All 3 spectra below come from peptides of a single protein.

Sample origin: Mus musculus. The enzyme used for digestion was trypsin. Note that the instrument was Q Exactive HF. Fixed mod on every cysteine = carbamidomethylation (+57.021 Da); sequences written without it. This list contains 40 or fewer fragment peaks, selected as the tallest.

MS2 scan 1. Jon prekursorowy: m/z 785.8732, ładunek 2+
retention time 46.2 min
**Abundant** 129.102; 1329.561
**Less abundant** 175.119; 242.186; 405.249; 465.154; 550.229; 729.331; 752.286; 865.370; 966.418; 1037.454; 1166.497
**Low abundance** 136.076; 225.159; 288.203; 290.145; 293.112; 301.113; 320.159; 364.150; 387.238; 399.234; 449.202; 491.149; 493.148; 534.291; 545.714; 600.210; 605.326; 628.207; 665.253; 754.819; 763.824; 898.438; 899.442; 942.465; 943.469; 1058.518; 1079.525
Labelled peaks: y1 +R = 175.119 | y2 +D = 290.145 | y4 +ME = 550.229 | y5 +D = 665.253 | y6 +S = 752.286 | y7 +I = 865.370 | y8 +T = 966.418 | y9 +A = 1037.454 | y10 +E = 1166.497 | y11 +Y = 1329.561 | y12++ +K = 729.331 | b2 +LK = 242.186 | b3 +Y = 405.249 | b4 +E = 534.291 | b5 +A = 605.326 | b2-NH3 = 225.159 | b3-H2O = 387.238 | internal YE = 293.112 | internal YEA = 364.150 | imm. Y = 136.076
Top candidate: LKYEATISDMEDR 0.99

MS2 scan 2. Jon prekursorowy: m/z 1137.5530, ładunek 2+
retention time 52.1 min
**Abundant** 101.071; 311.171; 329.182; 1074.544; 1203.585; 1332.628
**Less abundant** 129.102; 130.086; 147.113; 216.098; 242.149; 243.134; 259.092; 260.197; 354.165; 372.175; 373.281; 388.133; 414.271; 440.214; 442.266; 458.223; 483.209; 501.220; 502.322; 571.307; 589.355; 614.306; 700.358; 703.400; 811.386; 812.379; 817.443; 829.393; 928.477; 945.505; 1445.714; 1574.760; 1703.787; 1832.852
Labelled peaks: y1 +K = 147.113 | y2 +L = 260.197 | y3 +L = 373.281 | y4 +E = 502.322 | y5 +S = 589.355 | y6 +N = 703.400 | y7 +N = 817.443 | y8 +Q = 945.505 | y9 +E = 1074.544 | y10 +E = 1203.585 | y11 +E = 1332.628 | y12 +L = 1445.714 | y13 +E = 1574.760 | y14 +E = 1703.787 | y15 +E = 1832.852 | b3 +LSQ = 329.182 | b4 +L = 442.266 | b5 +E = 571.307 | b6 +E = 700.358 | b7 +E = 829.393 | y1-H2O = 129.102 | y1-NH3 = 130.086 | y8-NH3 = 928.477 | b3-H2O = 311.171 | b7-H2O = 811.386 | a4 = 414.271 | internal SQ = 216.098 | internal QL = 242.149 | internal LE = 243.134 | internal EE = 259.092 | internal LEE-H2O = 354.165 | internal LEE = 372.175 | internal EEE = 388.133 | internal SQLE = 458.223 | internal LEEE = 501.220 | imm. Q = 101.071
Top candidate: LSQLEEELEEEQNNSELLK 0.99

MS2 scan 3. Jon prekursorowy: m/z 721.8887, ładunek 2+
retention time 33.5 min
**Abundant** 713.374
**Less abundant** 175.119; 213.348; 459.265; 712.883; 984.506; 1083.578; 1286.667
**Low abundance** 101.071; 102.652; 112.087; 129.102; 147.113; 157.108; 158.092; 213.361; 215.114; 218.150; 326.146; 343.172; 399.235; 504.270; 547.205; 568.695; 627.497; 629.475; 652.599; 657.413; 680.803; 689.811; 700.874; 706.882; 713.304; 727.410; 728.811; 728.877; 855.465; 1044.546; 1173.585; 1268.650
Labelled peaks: y1 +R = 175.119 | y4 +VQG = 459.265 | y9 = 1044.546 | y10 +E = 1173.585 | y11 +L = 1286.667 | b3 +RLE = 399.235 | b6 +SQL = 727.410 | b7 +Q = 855.465 | b8 +E = 984.506 | b9 +V = 1083.578 | b11 +QG = 1268.650 | y1-H2O = 157.108 | y1-NH3 = 158.092 | y2-NH3 = 215.114 | y3-NH3 = 343.172 | parent-H2O++ = 712.883 | parent-NH3++ = 713.374 | imm. Q = 101.071 | imm. R-NH3 = 112.087
Top candidate: RLESQLQEVQGR 0.99

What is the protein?
Myosin-14 (Myh14, Q6URW6).